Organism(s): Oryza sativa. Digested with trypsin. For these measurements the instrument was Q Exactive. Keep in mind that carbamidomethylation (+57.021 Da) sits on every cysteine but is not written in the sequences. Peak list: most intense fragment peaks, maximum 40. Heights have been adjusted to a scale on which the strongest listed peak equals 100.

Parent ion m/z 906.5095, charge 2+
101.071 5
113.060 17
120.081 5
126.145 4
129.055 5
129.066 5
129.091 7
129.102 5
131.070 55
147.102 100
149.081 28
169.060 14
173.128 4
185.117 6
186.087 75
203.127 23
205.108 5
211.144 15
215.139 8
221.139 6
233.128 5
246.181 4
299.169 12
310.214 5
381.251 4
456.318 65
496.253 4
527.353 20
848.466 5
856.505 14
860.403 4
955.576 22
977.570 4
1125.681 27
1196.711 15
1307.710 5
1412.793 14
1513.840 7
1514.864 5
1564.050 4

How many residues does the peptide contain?
Number of residues: 18.

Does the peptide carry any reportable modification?
Nope.

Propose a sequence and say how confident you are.
GQLTSEAGIVESLAPLVK 0.99

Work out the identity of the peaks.
186.087  b2
456.318  y4
1125.681  y11
955.576  y9
527.353  y5
211.144  internal PL
1196.711  y12
1412.793  y14
169.060  b2-NH3
856.505  y8
299.169  b3
215.139  internal LT
1513.840  y15
101.071  imm(Q)
129.066  internal AG
129.102  y1-H2O
310.214  internal PLV
246.181  y2
381.251  internal APLV

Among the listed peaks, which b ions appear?
b2 and b3.

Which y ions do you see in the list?
y2, y4, y5, y8, y9, y11, y12, y14 and y15.

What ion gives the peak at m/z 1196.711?
The peak at m/z 1196.711 is assigned to y12, which represents the last 12 residues (AGIVESLAPLVK), charge 1+.